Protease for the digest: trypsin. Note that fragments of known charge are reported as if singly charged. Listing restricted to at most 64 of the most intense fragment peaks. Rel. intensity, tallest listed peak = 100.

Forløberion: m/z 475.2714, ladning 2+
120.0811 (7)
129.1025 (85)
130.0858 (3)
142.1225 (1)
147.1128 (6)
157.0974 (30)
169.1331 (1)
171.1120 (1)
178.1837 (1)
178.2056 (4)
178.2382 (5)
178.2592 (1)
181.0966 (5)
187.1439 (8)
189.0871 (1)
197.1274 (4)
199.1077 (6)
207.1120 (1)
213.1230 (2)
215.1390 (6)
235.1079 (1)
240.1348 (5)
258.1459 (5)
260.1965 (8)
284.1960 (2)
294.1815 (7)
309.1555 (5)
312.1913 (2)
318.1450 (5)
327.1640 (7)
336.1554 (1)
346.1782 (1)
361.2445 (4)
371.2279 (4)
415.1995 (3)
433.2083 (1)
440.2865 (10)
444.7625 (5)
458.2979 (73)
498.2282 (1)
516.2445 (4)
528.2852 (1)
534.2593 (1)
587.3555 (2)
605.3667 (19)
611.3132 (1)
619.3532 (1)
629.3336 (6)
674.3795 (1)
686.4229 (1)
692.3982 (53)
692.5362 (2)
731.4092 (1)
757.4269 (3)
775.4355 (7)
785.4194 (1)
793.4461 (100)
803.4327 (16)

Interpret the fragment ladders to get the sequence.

Taking the precursor at m/z 475.2714 with its charge of 2+, we get a neutral mass of 948.528 Da.

The y-ion series, read from the C-terminus, with a start of 19.018 (water plus a proton):
y1 147.1128: +128.0950 = K
y2 260.1965: +113.0837 = L/I
y3 361.2445: +101.0480 = T
y4 458.2979: +97.0534 = P
y5 605.3667: +147.0688 = F
y6 692.3982: +87.0315 = S
y7 793.4461: +101.0479 = T
MH+ - last y ion: 156.09 = a gap that could be R, or G + V

The b series is read from the N-terminus and starts from a proton (1.007):
b? 157.0974: +156.0901 = a gap that could be R, or G + V
b? 258.1459: +101.0485 = T
b? 803.4327: +545.2868 = an unread stretch
From the last b ion to the whole peptide (MH+, less water): 128.09 = K

That gives <156.0901>TSFPTLK; these steps do not settle the rest. Read L as L or I.

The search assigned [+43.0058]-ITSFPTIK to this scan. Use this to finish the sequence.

[+43.0058]-I weighs 156.090, for the gap of 156.0901.
Its calculated mass is 948.528 Da, and the precursor gives 948.528.

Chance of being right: 85%
Assignments: y7 at 793.4461 | a1 at 129.1025 | y4 at 458.2979 | y6 at 692.3982 | b1 at 157.0974 | y5 at 605.3667 | b7 at 803.4327 | y4-H2O at 440.2865 | int TI-CO at 187.1439 | y2 at 260.1965 | y7-H2O at 775.4355 | b3-H2O at 327.1640 | immonium F at 120.0811 | y5-H2O(2+) at 294.1815 | y1 at 147.1128 | int PT at 199.1077 | int TI at 215.1390 | b2-H2O at 240.1348 | b2 at 258.1459 | int PT-H2O at 181.0966 | int TSF-H2O at 318.1450 | int TI-H2O at 197.1274 | y3 at 361.2445 | y1-NH3 at 130.0858 | y5-H2O at 587.3555 | int PTI at 312.1913 | b7-H2O at 785.4194 | int TSF at 336.1554 | int TSFP at 433.2083 | int FPT at 346.1782 | int PT-CO at 171.1120 | int SF at 235.1079 | int SF-CO at 207.1120 | int TS at 189.0871